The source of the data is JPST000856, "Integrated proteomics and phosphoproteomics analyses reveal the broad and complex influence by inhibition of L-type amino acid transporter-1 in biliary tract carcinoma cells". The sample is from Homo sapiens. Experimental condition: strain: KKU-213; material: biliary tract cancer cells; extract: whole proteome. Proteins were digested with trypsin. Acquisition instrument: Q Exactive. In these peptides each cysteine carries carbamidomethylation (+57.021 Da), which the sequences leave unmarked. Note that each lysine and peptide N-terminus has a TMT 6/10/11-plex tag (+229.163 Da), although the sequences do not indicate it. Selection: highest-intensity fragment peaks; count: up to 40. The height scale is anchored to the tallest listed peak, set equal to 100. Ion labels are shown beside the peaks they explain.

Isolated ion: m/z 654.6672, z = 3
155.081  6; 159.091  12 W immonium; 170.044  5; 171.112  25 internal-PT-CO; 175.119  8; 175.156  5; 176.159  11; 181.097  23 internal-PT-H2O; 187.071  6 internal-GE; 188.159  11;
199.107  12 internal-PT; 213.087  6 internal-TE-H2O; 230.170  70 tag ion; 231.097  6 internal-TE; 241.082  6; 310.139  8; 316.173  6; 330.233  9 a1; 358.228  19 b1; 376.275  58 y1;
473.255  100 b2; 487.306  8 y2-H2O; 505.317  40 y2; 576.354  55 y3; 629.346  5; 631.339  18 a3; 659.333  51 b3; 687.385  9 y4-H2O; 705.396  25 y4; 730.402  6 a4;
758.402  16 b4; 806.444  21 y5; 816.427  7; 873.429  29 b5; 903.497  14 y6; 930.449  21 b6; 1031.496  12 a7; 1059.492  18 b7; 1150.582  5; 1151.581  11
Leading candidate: QDWVDGEPTEAEK
Confidence in the match: 0.99
Modifications: only the fixed ones; Elemental formula: C80[13C]8H134N18[15N]2O30; Monoisotopic mass: 1960.9784 Da; Error: +0.7 ppm; Species: Homo sapiens; Observed mass: 1960.980 Da